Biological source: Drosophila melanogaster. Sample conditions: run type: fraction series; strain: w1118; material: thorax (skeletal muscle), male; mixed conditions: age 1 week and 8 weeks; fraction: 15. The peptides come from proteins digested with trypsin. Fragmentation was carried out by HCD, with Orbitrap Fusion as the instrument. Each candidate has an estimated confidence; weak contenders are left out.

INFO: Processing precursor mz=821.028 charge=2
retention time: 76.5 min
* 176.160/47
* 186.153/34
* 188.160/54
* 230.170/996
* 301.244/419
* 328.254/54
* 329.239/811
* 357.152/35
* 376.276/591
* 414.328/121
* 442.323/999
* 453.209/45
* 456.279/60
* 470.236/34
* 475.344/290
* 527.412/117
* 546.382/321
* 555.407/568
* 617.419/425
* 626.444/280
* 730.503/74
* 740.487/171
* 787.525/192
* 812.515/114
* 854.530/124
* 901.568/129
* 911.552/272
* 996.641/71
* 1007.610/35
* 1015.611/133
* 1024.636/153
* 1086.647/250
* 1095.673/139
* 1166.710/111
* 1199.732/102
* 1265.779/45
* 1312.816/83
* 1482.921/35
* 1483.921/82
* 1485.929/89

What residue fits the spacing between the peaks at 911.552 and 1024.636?
The gap amounts to 113.084; the matching residue is leucine or isoleucine (L/I) at residue mass 113.084.

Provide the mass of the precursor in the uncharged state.
Subtract 1.00728 from the m/z and multiply the result by 2: 1640.041 Da.

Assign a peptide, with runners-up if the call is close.
1) [TMT6plex]-VLIANNGIAAVK[TMT6plex] 99%

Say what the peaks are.
376.276 y1 +K[TMT6plex], 475.344 y2 +V, 546.382 y3 +A, 617.419 y4 +A, 730.503 y5 +I, 787.525 y6 +G, 901.568 y7 +N, 1015.611 y8 +N, 1086.647 y9 +A, 1199.732 y10 +I, 1312.816 y11 +L, 329.239 b1 +[TMT6plex]-V, 442.323 b2 +L, 555.407 b3 +I, 626.444 b4 +A, 740.487 b5 +N, 854.530 b6 +N, 911.552 b7 +G, 1024.636 b8 +I, 1095.673 b9 +A, 1166.710 b10 +A, 1265.779 b11 +V, 1007.610 b8-NH3, 301.244 a1, 414.328 a2, 527.412 a3, 996.641 a8, 812.515 precursor-NH3(2+), 357.152 int ANNG, 230.170 whole tag

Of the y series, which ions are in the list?
y1, y2, y3, y4, y5, y6, y7, y8, y9, y10 and y11.

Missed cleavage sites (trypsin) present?
None were missed.